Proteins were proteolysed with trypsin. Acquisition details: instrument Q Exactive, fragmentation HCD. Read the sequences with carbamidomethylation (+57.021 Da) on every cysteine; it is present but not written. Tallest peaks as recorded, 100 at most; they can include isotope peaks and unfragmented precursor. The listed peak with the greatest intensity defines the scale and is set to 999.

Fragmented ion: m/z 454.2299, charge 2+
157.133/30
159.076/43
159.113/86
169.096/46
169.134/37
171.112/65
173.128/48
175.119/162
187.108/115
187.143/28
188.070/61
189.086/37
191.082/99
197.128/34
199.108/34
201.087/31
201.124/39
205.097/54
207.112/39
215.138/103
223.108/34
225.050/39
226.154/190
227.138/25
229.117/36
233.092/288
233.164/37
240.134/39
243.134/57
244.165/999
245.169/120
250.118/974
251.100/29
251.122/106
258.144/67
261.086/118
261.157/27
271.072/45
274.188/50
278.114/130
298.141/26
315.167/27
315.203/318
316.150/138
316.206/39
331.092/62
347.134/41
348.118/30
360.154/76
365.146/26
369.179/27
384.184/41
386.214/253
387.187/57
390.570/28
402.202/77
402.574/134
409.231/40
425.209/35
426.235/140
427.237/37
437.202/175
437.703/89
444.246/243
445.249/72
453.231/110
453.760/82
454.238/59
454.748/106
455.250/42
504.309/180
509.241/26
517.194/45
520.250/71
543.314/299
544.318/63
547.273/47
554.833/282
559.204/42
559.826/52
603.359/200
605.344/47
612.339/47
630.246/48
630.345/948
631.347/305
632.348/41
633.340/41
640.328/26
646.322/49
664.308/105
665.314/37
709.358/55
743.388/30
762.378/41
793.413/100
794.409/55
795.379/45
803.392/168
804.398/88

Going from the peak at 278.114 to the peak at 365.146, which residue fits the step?
Subtraction gives 87.032, which matches the residue mass of serine (S) (87.032).

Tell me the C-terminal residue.
K, that is, lysine.

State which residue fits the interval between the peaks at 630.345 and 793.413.
The difference is 163.068, which corresponds to tyrosine (Y), residue mass 163.063.

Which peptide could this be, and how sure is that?
NYSVEAPK
Reliability: 0.99

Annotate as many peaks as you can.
[(159.113, "SV-CO internal"), (169.096, "AP internal"), (187.108, "SV internal"), (201.087, "EA internal"), (201.124, "VE-CO internal"), (226.154, "y2-H2O"), (227.138, "y2-NH3"), (229.117, "VE internal"), (244.165, "y2"), (245.169, "y2 13C"), (250.118, "a2"), (251.122, "a2 13C"), (261.086, "b2-NH3"), (278.114, "b2"), (298.141, "EAP internal"), (315.203, "y3"), (316.150, "SVE internal"), (316.206, "y3 13C"), (347.134, "b3-H2O"), (348.118, "b3-NH3"), (365.146, "b3"), (387.187, "SVEA internal"), (426.235, "y4-H2O"), (427.237, "y4-H2O 13C"), (444.246, "y4"), (445.249, "y4 13C"), (543.314, "y5"), (544.318, "y5 13C"), (612.339, "y6-H2O"), (630.345, "y6"), (631.347, "y6 13C"), (632.348, "y6 13C2"), (793.413, "y7")]